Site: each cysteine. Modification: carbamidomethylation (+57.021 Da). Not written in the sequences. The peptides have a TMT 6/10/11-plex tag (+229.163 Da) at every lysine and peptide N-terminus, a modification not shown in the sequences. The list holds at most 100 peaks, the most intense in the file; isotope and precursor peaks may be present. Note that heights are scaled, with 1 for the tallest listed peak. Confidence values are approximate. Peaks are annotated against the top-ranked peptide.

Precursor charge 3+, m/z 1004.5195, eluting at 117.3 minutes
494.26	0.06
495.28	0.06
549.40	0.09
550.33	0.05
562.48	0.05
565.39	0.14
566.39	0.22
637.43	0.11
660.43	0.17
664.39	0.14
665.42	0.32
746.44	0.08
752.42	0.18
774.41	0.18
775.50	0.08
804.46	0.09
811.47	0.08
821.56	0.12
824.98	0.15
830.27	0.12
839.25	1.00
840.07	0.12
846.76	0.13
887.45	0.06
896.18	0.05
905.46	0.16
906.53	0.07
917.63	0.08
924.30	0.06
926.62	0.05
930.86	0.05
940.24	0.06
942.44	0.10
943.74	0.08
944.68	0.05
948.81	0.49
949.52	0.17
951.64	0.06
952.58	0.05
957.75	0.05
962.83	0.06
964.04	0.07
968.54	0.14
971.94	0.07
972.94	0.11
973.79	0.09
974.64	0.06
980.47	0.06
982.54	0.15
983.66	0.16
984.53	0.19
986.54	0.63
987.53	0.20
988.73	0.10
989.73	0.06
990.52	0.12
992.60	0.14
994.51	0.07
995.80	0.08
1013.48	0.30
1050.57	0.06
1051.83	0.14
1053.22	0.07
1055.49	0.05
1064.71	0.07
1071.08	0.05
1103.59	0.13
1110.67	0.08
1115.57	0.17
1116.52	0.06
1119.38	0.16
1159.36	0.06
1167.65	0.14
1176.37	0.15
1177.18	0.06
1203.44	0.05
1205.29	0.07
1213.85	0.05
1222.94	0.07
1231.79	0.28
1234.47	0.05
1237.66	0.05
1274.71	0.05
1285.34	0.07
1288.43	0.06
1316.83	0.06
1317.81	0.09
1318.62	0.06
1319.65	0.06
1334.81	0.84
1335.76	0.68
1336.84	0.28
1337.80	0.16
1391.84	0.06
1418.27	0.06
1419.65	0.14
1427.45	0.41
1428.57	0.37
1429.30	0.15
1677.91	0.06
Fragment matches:
549.40: y(4)
660.43: b(4) or y(5)-18
746.44: a(5)
774.41: b(5)
775.50: b(5)+i
839.25: b(11)^2
887.45: b(12)^2
948.81: y(15)^2
968.54: b(7)-18
986.54: b(7)
987.53: b(7)+i
990.52: y(8)-17
1013.48: y(16)^2
1064.71: y(9)
1071.08: y(17)^2
1115.57: b(8)
1116.52: b(8)+i
1167.65: b(18)^2 or y(19)-18^2
1319.65: b(10)
1419.65: b(22)^2
What it could be:
  ITSENPDEGFKPSSGTVQ[Deamidated]ELNFR	40%
  ITSENPDEGFKPSSGTVQELN[Deamidated]FR	10%
  another sequence or form	50%
These differ only in where the modification sits.
Observed mass: 3010.537 Da

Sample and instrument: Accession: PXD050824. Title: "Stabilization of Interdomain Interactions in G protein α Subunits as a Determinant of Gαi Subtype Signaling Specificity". The origin of the sample is Homo sapiens. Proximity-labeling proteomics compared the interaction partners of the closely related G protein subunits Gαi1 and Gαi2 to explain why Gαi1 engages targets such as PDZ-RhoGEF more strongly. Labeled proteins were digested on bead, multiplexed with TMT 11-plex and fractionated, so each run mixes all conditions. Protein cleavage by trypsin. The instrument was Orbitrap Fusion, and the fragmentation method was CID. Fragment tolerance: 0.5 m/z.